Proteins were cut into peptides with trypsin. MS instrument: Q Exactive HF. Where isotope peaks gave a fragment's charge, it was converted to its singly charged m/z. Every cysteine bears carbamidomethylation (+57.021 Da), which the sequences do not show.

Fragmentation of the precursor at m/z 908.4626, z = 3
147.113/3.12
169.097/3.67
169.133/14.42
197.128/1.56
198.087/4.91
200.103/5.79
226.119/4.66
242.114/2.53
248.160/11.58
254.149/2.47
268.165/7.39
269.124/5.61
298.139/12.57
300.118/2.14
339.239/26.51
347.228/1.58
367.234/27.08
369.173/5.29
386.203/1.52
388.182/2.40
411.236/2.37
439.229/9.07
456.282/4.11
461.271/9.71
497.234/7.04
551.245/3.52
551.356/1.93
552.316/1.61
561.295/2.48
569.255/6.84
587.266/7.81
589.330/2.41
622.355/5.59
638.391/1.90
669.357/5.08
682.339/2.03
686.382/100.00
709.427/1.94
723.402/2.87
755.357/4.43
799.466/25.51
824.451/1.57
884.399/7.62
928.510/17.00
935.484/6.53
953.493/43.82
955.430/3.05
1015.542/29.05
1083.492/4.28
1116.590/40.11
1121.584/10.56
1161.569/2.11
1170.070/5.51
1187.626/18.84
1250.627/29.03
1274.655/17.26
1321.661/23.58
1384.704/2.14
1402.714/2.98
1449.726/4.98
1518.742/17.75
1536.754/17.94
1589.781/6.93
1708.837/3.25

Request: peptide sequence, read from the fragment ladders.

With a charge of 3+, the precursor at m/z 908.4626 amounts to 2722.366 Da as a neutral molecule.

y series, C-terminal residue first, counted from water plus a proton (19.018):
y1 147.113: +128.095 = K
y2 248.160: +101.047 = T
y3 347.228: +99.068 = V
y4 461.271: +114.043 = N
y5 589.330: +128.059 = Q
y6 686.382: +97.052 = P
y7 799.466: +113.084 = L/I
y8 928.510: +129.044 = E
y9 1015.542: +87.032 = S
y10 1116.590: +101.048 = T
y11 1187.626: +71.036 = A
y12 1274.655: +87.029 = S
y13 1402.714: +128.059 = Q
Between the last y ion and the whole peptide (MH+): 1320.66 = an unread stretch

b ions read from the N-terminal end; the starting point is a proton (1.007):
b? 268.165: +267.158 = an unread stretch
b? 367.234: +99.069 = V
b? 622.355: +255.121 = an unread stretch
b? 723.402: +101.047 = T
b? 824.451: +101.049 = T
b? 953.493: +129.042 = E
b? 1121.584: +168.091 = tentatively A + P, order unknown
b? 1250.627: +129.043 = E
b? 1321.661: +71.034 = A
b? 1449.726: +128.065 = Q
b? 1536.754: +87.028 = S
b? 1708.837: +172.083 = tentatively A + T, order unknown

The steps fix [267.158]V[255.121]TTE[168.091]EAQSATSELPQNVTK, where a mass stands for residues that they leave open. Leu and Ile weigh the same, so both are written L.

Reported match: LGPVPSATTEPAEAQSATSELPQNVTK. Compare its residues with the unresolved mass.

267.158 = LGP (calculated 267.158)
255.121 = PSA (calculated 255.122)
168.091 = PA (calculated 168.090)
Its calculated mass is 2722.366 Da, and the precursor gives 2722.366.

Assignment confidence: 99%
Peak labels: 147.11: y1, 169.10: int(PA), 169.13: int(PV-CO), 197.13: int(PV), 200.10: int(AQ), 226.12: int(PQ), 248.16: y2, 254.15: int(GPV), 268.17: b3, 298.14: int(EPA), 339.24: a4, 347.23: y3, 367.23: b4, 388.18: int(QSAT), 439.23: int(PQNV), 461.27: y4, 497.23: int(PAEAQ), 587.27: int(PSATTE), 589.33: y5, 622.36: b7, 669.36: y6-NH3, 686.38: y6, 723.40: b8, 799.47: y7, 824.45: b9, 928.51: y8, 935.48: b10-H2O, 953.49: b10, 1015.54: y9, 1116.59: y10, 1121.58: b12, 1170.07: y23-H2O++, 1187.63: y11, 1250.63: b13, 1274.66: y12, 1321.66: b14, 1384.70: y13-H2O, 1402.71: y13, 1449.73: b15, 1518.74: b16-H2O, 1536.75: b16, 1589.78: b17-H2O, 1708.84: b18